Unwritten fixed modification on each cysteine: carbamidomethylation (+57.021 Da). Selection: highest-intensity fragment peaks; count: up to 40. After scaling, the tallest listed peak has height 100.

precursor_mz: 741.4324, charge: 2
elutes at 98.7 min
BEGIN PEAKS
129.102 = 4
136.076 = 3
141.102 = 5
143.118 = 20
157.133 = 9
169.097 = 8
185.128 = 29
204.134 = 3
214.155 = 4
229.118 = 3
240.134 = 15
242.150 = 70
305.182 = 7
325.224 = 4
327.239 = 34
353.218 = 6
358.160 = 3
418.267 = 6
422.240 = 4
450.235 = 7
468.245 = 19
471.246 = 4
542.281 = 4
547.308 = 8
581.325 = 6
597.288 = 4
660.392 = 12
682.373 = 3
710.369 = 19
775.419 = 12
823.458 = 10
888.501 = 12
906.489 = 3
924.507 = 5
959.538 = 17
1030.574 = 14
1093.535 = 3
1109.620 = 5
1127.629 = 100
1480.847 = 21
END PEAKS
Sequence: LAGIPAALDLELTGK, probability 99%
Molecular formula: C67H116N16O21
Theoretical neutral mass: 1480.8501 Da
Precursor mass error: +0.1 ppm
Intensity explained: 73%
Cleavages seen: 12 of 14
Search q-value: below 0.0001
Explained peaks: {"1127.629": "y11", "242.150": "b3", "185.128": "b2", "468.245": "int PAALD", "959.538": "y9", "240.134": "int PAA", "1030.574": "y10", "660.392": "y6", "775.419": "y7", "888.501": "y8", "157.133": "a2", "547.308": "y5", "169.097": "int PA", "305.182": "y3", "353.218": "int IPAA", "418.267": "y4", "581.325": "int PAALDL", "1109.620": "y11-H2O", "141.102": "int PA-CO", "214.155": "a3", "471.246": "int LDLE", "129.102": "y1-H2O", "358.160": "int DLE", "204.134": "y2", "229.118": "int LD"}

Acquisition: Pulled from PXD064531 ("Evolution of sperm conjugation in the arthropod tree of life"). Experimental condition: organism: Cuerna striata; material: spermatostyles (pooled from several males); extract: SDS-PAGE gel slice, in-gel tryptic digest; fraction: gel slice 3. Proteins were digested with trypsin. Run on Orbitrap Fusion Lumos.